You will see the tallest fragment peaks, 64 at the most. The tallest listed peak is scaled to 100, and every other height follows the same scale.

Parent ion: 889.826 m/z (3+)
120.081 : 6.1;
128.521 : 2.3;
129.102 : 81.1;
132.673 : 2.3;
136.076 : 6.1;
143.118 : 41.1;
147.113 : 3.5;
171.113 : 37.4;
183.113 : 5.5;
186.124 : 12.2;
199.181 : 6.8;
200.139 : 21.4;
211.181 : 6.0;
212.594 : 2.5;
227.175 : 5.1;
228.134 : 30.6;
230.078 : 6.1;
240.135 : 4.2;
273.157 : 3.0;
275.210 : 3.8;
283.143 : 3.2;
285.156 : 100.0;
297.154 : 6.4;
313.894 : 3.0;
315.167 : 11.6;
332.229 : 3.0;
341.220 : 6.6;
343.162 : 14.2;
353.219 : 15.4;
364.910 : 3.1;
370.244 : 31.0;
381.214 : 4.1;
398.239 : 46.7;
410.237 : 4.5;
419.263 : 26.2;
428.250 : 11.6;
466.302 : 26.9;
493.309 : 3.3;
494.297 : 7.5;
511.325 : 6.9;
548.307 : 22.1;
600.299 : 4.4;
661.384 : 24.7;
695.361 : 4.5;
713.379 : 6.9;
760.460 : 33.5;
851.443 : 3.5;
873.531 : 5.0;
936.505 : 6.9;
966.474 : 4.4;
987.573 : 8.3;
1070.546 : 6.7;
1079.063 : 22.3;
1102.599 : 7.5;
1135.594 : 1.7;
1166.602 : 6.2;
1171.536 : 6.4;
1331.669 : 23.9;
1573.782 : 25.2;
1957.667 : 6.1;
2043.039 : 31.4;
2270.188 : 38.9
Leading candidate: GLNLILGDGIKEINDDNIVLESGKK
Est. probability: 99%
PTMs: none
Elemental formula: C116H199N31O40
Calculated monoisotopic mass: 2666.4491 Da
Bond coverage: 18 of 24
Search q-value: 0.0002
Precursor neutral mass: 2666.456 Da
Peaks accounted for:
120.081 : 6.1 "unassigned";
128.521 : 2.3 "unassigned";
129.102 : 81.1 "y_1-18";
132.673 : 2.3 "unassigned";
136.076 : 6.1 "unassigned";
143.118 : 41.1 "a_2";
147.113 : 3.5 "y_1";
171.113 : 37.4 "b_2";
183.113 : 5.5 "unassigned";
186.124 : 12.2 "int GK";
199.181 : 6.8 "int LI-28";
200.139 : 21.4 "int LN-28";
211.181 : 6.0 "unassigned";
212.594 : 2.5 "unassigned";
227.175 : 5.1 "int LI";
228.134 : 30.6 "int LN";
230.078 : 6.1 "int ND";
240.135 : 4.2 "unassigned";
273.157 : 3.0 "int SGK";
275.210 : 3.8 "y_2";
283.143 : 3.2 "unassigned";
285.156 : 100.0 "b_3";
297.154 : 6.4 "unassigned";
313.894 : 3.0 "unassigned";
315.167 : 11.6 "unassigned";
332.229 : 3.0 "y_3";
341.220 : 6.6 "int LNL";
343.162 : 14.2 "int IND";
353.219 : 15.4 "unassigned";
364.910 : 3.1 "unassigned";
370.244 : 31.0 "a_4";
381.214 : 4.1 "b_4-17";
398.239 : 46.7 "b_4";
410.237 : 4.5 "unassigned";
419.263 : 26.2 "y_4";
428.250 : 11.6 "int GIKE";
466.302 : 26.9 "unassigned";
493.309 : 3.3 "b_5-18";
494.297 : 7.5 "y_9(2+)";
511.325 : 6.9 "b_5";
548.307 : 22.1 "y_5";
600.299 : 4.4 "unassigned";
661.384 : 24.7 "y_6";
695.361 : 4.5 "unassigned";
713.379 : 6.9 "unassigned";
760.460 : 33.5 "y_7";
851.443 : 3.5 "y_15(2+)";
873.531 : 5.0 "y_8";
936.505 : 6.9 "y_17(2+)";
966.474 : 4.4 "unassigned";
987.573 : 8.3 "y_9";
1070.546 : 6.7 "y_20-17(2+)";
1079.063 : 22.3 "y_20(2+)";
1102.599 : 7.5 "y_10";
1135.594 : 1.7 "y_21(2+)";
1166.602 : 6.2 "unassigned";
1171.536 : 6.4 "unassigned";
1331.669 : 23.9 "y_12";
1573.782 : 25.2 "y_14";
1957.667 : 6.1 "unassigned";
2043.039 : 31.4 "unassigned";
2270.188 : 38.9 "y_21"

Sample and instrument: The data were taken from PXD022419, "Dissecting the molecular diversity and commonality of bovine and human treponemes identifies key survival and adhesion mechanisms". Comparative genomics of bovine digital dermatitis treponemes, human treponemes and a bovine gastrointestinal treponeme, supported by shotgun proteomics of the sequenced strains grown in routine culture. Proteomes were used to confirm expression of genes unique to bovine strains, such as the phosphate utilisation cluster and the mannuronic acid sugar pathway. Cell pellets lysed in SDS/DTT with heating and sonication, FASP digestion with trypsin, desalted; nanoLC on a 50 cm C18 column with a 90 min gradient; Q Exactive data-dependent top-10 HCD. The sample: organism: Treponema pedis; material: cell pellet. Digestion enzyme: trypsin. Source instrument: Q Exactive.